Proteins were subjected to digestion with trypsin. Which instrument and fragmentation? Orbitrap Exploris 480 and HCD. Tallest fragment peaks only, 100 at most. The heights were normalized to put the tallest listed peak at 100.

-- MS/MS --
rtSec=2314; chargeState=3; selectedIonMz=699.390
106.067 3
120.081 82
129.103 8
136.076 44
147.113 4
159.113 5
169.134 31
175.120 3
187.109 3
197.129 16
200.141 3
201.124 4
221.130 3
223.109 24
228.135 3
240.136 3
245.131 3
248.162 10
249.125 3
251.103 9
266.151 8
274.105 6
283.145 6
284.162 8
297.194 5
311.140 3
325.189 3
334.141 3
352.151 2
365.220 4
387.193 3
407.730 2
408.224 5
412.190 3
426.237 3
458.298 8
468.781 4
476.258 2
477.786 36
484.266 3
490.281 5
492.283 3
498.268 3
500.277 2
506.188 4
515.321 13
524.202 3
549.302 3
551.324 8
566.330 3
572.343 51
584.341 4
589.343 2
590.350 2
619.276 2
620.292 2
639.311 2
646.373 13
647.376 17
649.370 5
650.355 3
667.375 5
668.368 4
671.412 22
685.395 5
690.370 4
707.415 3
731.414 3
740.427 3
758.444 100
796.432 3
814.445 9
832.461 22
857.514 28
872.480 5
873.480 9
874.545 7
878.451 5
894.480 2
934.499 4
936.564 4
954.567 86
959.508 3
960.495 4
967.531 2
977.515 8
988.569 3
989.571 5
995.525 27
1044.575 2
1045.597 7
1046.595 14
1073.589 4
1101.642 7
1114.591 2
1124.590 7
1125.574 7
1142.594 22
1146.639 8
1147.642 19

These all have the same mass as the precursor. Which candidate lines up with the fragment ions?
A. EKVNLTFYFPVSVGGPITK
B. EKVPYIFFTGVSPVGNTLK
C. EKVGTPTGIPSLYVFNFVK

Option A. For the b and y ions, the match counts are 18 for A, 2 for B and 2 for C.

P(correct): 99%
Ion assignments:
- imm. F, 120.081
- y1-H2O, 129.103
- imm. Y, 136.076
- y1, 147.113
- internal VS-CO, 159.113
- internal PV-CO, 169.134
- internal VS, 187.109
- internal PV, 197.129
- internal NL-CO, 200.141
- internal TF-CO, 221.130
- internal NL, 228.135
- b2-H2O, 240.136
- internal FP, 245.131
- y2, 248.162
- internal TF, 249.125
- internal FY-CO, 283.145
- b5-NH3²⁺, 284.162
- internal FY, 311.140
- internal GGPI, 325.189
- b7-H2O²⁺, 407.730
- b7-NH3²⁺, 408.224
- internal TFY, 412.190
- y4, 458.298
- y10-H2O²⁺, 468.781
- y10²⁺, 477.786
- b8²⁺, 498.268
- y5, 515.321
- y11²⁺, 551.324
- b5-H2O, 566.330
- y6, 572.343
- b5, 584.341
- b6-H2O, 667.375
- b6-NH3, 668.368
- y7, 671.412
- b6, 685.395
- y8-H2O, 740.427
- y8, 758.444
- b7-H2O, 814.445
- b7, 832.461
- y9, 857.514
- y10-H2O, 936.564
- y10, 954.567
- a8, 967.531
- b8-H2O, 977.515
- b8, 995.525
- y11, 1101.642
- b9-H2O, 1124.590
- b9-NH3, 1125.574
- b9, 1142.594